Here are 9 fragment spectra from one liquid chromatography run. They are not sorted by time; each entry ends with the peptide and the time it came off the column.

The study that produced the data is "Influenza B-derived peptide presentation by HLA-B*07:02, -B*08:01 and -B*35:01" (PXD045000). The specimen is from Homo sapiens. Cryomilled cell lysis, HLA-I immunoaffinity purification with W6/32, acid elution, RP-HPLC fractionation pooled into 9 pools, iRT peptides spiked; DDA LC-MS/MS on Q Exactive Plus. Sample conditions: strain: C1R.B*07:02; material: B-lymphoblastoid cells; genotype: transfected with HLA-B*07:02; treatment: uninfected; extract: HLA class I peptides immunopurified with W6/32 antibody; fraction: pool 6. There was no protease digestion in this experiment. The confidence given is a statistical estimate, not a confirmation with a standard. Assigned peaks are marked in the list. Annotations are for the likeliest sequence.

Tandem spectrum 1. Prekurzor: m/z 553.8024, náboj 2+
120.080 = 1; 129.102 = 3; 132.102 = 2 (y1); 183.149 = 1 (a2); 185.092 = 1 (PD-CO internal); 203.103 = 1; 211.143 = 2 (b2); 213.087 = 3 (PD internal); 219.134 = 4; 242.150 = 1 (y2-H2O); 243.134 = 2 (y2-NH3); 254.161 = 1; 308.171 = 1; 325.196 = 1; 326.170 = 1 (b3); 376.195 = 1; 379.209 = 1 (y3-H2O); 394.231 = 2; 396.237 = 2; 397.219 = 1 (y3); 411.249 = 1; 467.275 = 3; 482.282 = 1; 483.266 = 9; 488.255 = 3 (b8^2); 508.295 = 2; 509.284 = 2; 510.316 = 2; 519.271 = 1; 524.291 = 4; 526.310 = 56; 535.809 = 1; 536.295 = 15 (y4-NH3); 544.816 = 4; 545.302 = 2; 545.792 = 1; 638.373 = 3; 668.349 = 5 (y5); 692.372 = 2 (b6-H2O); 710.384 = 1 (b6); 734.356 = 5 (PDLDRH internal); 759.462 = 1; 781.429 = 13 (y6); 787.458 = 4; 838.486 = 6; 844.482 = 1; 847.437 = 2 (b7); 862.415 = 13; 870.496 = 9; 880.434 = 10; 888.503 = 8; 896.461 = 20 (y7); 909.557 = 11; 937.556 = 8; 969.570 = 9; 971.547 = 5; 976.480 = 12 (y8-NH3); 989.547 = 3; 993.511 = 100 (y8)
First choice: IPDLDRHQL
Estimated probability: 99%
Alternatives: none
Retention time: 33.9 min

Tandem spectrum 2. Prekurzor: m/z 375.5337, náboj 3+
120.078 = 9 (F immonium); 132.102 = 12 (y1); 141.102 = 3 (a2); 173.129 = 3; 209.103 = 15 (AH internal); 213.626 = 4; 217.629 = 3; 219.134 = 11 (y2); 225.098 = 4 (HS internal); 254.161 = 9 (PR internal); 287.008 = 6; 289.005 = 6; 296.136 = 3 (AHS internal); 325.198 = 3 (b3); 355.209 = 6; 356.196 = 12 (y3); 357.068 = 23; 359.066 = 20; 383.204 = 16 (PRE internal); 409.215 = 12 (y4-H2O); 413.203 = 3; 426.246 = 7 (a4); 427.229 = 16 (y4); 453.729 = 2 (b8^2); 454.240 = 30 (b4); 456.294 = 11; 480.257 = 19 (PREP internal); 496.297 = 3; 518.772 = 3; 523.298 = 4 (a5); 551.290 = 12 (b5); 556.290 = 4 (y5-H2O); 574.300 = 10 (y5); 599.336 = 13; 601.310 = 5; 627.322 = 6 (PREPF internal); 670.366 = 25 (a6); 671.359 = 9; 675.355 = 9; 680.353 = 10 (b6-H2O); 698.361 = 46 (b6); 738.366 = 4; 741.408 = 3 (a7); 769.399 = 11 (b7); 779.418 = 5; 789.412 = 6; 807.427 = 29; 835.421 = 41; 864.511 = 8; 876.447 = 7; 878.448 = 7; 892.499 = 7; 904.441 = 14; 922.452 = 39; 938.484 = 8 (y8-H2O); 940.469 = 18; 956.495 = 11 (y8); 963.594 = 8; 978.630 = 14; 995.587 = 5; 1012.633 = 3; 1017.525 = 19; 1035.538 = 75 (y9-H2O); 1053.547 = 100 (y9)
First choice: APREPFAHSL
Estimated probability: 99%
Alternatives: none
Retention time: 29.5 min

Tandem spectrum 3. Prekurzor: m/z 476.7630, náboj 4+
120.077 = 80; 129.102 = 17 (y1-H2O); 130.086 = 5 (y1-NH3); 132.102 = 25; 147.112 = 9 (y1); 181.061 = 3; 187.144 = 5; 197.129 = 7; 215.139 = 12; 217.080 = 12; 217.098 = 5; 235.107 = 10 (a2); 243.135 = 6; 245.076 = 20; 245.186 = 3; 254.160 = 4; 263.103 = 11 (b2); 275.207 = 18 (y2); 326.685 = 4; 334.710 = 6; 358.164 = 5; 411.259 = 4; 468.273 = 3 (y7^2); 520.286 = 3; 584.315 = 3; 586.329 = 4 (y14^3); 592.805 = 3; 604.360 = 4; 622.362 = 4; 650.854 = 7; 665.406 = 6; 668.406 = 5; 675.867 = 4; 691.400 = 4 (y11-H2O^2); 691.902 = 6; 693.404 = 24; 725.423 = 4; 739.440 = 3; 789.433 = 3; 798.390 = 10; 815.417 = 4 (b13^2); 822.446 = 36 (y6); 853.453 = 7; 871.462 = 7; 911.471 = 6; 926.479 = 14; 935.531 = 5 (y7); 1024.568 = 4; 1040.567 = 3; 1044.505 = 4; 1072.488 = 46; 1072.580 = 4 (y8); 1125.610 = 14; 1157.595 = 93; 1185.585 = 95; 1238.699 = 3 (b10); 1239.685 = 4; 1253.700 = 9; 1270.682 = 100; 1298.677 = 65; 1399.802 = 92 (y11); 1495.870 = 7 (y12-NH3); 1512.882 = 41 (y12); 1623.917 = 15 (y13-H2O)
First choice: FDELTLLHLREFDKK
Estimated probability: 99%
Alternatives: none
Retention time: 48.6 min

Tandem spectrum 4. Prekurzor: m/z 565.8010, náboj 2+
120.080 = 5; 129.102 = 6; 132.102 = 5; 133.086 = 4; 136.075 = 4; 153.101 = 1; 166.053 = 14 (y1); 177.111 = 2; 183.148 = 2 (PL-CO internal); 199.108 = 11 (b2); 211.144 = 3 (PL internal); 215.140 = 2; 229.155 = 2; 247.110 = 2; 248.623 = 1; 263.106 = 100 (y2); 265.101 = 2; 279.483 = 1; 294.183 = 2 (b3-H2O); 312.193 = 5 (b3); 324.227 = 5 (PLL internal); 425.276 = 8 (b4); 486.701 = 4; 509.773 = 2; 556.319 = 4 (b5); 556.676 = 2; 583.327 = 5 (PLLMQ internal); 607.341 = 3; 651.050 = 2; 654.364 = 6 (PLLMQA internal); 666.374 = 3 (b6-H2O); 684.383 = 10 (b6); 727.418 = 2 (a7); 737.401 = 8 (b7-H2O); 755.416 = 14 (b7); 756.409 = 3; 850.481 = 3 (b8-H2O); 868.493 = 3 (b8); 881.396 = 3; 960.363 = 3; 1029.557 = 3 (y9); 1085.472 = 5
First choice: TPLLMQALPM(ox)
Estimated probability: 99%
Alternatives: none
Retention time: 69.3 min

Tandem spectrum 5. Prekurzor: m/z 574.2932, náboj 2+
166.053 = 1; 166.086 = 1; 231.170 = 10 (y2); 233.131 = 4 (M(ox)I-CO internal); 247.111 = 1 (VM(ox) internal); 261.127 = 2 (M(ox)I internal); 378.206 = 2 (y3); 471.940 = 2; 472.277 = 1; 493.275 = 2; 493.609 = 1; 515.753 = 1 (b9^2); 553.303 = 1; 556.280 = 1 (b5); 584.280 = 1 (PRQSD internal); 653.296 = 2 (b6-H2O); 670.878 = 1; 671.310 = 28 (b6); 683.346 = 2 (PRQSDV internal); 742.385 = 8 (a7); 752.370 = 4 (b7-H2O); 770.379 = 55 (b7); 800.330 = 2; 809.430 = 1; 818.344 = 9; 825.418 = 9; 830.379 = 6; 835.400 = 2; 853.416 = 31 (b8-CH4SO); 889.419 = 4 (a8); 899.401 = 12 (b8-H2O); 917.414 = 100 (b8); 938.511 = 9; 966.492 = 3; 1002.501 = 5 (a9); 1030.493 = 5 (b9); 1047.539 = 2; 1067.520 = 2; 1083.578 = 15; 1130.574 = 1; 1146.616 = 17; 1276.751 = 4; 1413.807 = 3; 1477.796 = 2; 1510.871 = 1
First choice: SPRQSDVM(ox)IV
Estimated probability: 99%
Alternatives: none
Retention time: 31.0 min

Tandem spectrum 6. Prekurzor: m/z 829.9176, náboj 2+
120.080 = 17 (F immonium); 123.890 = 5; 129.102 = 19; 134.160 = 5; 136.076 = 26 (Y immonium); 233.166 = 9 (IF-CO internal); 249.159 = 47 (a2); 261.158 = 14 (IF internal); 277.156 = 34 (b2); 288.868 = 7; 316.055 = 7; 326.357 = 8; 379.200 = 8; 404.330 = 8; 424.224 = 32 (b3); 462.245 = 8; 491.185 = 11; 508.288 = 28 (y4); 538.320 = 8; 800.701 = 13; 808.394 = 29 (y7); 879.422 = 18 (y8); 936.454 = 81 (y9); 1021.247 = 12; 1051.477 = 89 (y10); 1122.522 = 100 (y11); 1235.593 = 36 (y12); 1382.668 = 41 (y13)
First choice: YIFLADGAANDGRIY
Estimated probability: 90%
Alternatives: none
Retention time: 60.3 min

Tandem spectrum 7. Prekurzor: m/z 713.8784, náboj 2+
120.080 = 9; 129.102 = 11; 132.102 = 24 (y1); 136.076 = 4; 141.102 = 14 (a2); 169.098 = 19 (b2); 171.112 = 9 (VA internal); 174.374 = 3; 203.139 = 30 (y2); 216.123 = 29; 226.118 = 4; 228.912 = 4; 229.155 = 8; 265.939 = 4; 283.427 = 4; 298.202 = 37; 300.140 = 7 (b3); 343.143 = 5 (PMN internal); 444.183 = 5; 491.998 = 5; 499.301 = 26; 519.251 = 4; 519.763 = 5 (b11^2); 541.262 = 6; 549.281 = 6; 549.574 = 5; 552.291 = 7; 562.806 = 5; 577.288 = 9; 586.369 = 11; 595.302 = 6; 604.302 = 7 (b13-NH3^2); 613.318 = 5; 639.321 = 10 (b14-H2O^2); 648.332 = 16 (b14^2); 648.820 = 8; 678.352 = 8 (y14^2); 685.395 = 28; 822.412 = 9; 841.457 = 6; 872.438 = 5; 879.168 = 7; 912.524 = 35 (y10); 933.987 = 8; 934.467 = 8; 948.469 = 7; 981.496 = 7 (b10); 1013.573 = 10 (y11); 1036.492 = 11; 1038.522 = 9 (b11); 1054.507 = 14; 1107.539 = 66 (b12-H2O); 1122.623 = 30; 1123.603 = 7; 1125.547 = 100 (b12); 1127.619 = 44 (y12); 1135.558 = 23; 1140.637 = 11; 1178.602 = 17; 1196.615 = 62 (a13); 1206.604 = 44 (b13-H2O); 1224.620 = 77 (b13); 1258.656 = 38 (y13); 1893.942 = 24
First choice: APMNTPRGGVGSVAL
Estimated probability: 99%
Alternatives: none
Retention time: 40.7 min

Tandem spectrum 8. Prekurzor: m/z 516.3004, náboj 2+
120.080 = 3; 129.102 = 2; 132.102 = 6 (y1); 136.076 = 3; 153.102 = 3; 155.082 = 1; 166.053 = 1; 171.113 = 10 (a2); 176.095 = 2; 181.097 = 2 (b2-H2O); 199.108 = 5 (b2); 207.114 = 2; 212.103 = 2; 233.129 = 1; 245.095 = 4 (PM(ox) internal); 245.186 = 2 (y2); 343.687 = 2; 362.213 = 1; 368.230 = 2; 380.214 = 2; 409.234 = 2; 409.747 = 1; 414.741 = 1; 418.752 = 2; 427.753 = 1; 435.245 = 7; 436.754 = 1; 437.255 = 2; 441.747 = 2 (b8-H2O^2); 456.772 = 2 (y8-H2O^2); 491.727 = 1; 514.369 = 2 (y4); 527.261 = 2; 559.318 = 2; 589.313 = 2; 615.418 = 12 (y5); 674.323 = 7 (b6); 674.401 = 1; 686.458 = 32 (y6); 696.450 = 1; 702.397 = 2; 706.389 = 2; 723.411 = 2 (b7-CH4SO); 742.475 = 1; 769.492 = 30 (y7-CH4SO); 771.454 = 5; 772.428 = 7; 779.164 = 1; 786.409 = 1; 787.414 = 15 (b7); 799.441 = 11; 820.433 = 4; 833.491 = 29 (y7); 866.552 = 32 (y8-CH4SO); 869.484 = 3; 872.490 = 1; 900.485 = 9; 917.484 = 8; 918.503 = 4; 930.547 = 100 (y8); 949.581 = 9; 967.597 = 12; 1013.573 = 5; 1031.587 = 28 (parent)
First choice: TPM(ox)ATRLLL
Estimated probability: 99%
Alternatives: none
Retention time: 43.1 min

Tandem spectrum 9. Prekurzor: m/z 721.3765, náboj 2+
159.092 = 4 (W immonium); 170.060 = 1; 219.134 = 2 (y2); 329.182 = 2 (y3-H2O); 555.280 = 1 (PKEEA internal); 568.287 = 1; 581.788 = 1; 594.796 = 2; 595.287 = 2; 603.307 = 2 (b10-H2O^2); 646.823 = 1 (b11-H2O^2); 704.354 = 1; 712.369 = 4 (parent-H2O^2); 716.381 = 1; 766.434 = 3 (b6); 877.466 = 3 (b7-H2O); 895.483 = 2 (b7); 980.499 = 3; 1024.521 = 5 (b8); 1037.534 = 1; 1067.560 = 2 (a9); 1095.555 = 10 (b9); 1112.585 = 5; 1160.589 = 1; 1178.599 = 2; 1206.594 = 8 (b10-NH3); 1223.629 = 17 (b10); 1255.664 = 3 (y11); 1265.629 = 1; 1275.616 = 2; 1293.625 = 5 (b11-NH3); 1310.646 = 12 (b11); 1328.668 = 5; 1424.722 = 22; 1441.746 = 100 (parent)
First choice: WPRTPKEEAQSL
Estimated probability: 99%
Alternatives: none
Retention time: 33.5 min